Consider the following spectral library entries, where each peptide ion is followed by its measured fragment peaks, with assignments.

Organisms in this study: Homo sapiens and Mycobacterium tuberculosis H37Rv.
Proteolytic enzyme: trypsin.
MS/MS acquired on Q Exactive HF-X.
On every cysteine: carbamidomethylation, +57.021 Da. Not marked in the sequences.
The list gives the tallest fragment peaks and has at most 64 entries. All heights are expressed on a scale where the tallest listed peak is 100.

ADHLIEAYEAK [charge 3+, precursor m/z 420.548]
101.07 13
102.06 32 imm E
110.07 25 imm H
119.05 9
120.08 43
129.10 48 y1-H2O
130.07 7
130.09 22 y1-NH3
133.06 8
136.08 100 imm Y
143.12 15
145.06 7
147.11 35 y1
149.02 26
155.08 10
157.13 13
159.11 7
171.11 13
173.13 87
175.12 24
177.10 7
183.11 8
185.13 8
185.16 7
197.13 8
201.12 29 y2-NH3
207.11 13
218.15 39 y2
235.11 9
242.18 7
244.17 19
253.09 10
261.65 41
290.11 7
293.11 15
306.12 9 b3-H2O
324.13 50 b3
329.18 28 y3-H2O
347.19 13 y3
362.21 8
364.15 7 internal EAY
366.18 9 internal DHL
385.26 24
389.25 9
392.19 14
409.22 8 a4
437.21 31 b4
451.27 7
470.27 8
504.28 10
510.26 22 y4
538.27 8
550.30 18 b5
568.32 12
575.32 20
581.29 23 y5
639.32 44
670.39 8
679.34 9 b6
692.33 16
701.37 9
741.43 15
1114.67 9
1125.70 7
Confidence: very strong